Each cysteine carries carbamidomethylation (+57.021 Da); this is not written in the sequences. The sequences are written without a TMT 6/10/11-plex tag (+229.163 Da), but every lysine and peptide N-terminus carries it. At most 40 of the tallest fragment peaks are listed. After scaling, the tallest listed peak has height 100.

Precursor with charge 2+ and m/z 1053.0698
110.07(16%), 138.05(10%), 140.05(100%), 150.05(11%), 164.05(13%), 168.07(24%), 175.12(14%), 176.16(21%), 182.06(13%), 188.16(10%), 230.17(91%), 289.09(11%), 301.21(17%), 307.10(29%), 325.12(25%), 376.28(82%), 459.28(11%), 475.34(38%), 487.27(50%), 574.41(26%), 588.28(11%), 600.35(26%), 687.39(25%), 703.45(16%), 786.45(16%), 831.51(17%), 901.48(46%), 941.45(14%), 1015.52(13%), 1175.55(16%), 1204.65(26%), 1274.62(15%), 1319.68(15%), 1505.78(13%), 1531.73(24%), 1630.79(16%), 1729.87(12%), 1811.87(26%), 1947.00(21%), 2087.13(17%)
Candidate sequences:
1. AGELSVDNCVQEVVK - 0.99
Elemental formula: C84[13C]8H155N21[15N]2O30S; Monoisotopic mass: 2104.1240 Da; Precursor error: +0.5 ppm; Matched intensity: 61%; Bonds covered: 13 of 14; Protein match: Uncharacterized protein (NEMVEDRAFT_v1g231946, A7RKZ0); Taxon: Nematostella vectensis; Order not fixed by the main ion series: G2-E3
Fragment matches:
- 376.28: y1
- 475.34: y2
- 574.41: y3
- 703.45: y4
- 831.51: y5
- 1204.65: y8
- 1319.68: y9
- 1505.78: y11
- 301.21: b1
- 487.27: b3
- 600.35: b4
- 687.39: b5
- 786.45: b6
- 901.48: b7
- 1015.52: b8
- 1175.55: b9
- 1274.62: b10
- 1531.73: b12
- 1630.79: b13
- 1729.87: b14
- 459.28: a3
- 230.17: tag ion

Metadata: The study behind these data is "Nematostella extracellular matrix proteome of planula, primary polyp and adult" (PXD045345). The sample derives from Nematostella vectensis. Experimental condition: material: decellularized mesoglea (extracellular matrix). The proteins underwent trypsin digestion. Acquisition instrument: Q Exactive.